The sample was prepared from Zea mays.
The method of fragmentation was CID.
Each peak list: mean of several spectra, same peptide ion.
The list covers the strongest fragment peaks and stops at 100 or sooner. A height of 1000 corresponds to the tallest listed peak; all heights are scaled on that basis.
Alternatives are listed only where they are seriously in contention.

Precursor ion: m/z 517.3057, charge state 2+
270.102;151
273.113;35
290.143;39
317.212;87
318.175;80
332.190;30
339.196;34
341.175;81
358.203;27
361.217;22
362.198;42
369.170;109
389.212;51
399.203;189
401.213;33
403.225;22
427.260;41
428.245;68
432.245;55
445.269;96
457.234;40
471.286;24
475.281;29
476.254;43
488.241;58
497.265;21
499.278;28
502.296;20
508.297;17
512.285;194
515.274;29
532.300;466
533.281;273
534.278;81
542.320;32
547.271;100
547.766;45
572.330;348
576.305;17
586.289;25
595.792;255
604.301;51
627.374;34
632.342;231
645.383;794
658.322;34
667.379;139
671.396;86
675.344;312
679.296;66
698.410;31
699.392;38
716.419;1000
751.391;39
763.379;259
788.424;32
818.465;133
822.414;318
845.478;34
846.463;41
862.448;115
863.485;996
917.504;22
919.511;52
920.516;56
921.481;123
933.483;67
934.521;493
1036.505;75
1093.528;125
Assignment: VAFALSQGLK
Chance of being right: 99%
Mods: none; Chemical formula: C48H80N12O13; Calculated mass: 1032.5968 Da; Intensity explained: 50%; Residues whose order the peaks leave open: G8-K10
Annotation:
| m/z | ion |
|---|---|
| 317.21 | y3 |
| 445.27 | y4 |
| 532.30 | y5 |
| 645.38 | y6 |
| 716.42 | y7 |
| 863.49 | y8 |
| 432.25 | y8^2 |
| 934.52 | y9 |
| 318.18 | b3 |
| 389.21 | b4 |
| 502.30 | b5 |
| 427.26 | y4-18 |
| 428.25 | y4-17 |
| 515.27 | y5-17 |
| 627.37 | y6-18 |
| 698.41 | y7-18 |
| 845.48 | y8-18 |
| 846.46 | y8-17 |
| 361.22 | a4 |
| 508.30 | prec-18^2 |
| 273.11 | SQG internal |
| 290.14 | AFA internal |
| 332.19 | FAL internal |
| 403.23 | AFAL internal |